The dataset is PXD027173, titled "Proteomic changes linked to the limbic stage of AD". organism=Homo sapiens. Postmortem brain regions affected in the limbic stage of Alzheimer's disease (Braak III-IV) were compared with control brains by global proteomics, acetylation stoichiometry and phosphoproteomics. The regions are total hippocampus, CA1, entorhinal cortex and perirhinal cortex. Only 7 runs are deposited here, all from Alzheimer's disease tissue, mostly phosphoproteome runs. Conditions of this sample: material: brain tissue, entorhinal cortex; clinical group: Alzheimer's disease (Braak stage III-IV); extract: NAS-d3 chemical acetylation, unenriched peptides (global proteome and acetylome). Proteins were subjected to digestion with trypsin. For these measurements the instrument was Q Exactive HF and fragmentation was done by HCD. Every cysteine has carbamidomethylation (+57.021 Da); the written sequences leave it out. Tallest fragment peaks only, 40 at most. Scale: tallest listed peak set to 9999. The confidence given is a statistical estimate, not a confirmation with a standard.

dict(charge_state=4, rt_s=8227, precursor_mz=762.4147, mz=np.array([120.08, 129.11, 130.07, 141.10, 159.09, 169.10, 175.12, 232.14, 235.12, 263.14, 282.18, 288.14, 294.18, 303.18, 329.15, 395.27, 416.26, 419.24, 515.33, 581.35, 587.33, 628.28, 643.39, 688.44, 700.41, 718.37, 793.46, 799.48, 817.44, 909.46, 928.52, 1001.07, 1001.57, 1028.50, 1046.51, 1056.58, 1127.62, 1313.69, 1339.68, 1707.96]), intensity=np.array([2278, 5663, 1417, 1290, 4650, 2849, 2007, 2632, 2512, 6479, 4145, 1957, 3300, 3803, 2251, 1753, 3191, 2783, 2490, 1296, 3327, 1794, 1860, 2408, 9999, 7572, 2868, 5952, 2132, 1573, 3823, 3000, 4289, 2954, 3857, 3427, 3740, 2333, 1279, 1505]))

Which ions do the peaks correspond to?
[(141.10, "internal PA-CO"), (159.09, "imm. W"), (169.10, "internal PA"), (175.12, "y(1)"), (232.14, "y(2)"), (235.12, "b(2)"), (282.18, "internal PAL"), (288.14, "b(3)-H2O"), (294.18, "internal PPV"), (303.18, "y(3)"), (329.15, "internal VND"), (395.27, "internal PALL"), (416.26, "y(4)"), (419.24, "b(4)"), (515.33, "y(5)"), (581.35, "internal PALLW"), (587.33, "b(6)"), (628.28, "internal PAMVND"), (643.39, "y(6)"), (700.41, "y(7)"), (718.37, "b(7)"), (799.48, "y(8)"), (817.44, "b(8)"), (928.52, "y(9)"), (1001.07, "y(19)^2"), (1001.57, "y(19)^2 M+1"), (1028.50, "b(10)-H2O"), (1046.51, "b(10)"), (1056.58, "y(10)"), (1127.62, "y(11)"), (1313.69, "y(12)"), (1339.68, "b(13)"), (1707.96, "y(16)")]

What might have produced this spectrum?
HPALPAMVNDPPVPALLWAQEVGQVLAGR
Confidence: near certain, 99%

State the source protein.
Isoform 3 of Seipin (BSCL2, Q96G97-4), residues 59 to 87.

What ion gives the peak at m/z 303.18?
Peak at m/z 303.18, assigned y(3): the last 3 residues (AGR), charge 1+.

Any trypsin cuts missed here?
No site was missed.

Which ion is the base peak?
For m/z 700.41, the assignment is y(7): the last 7 residues (GQVLAGR), charge 1+.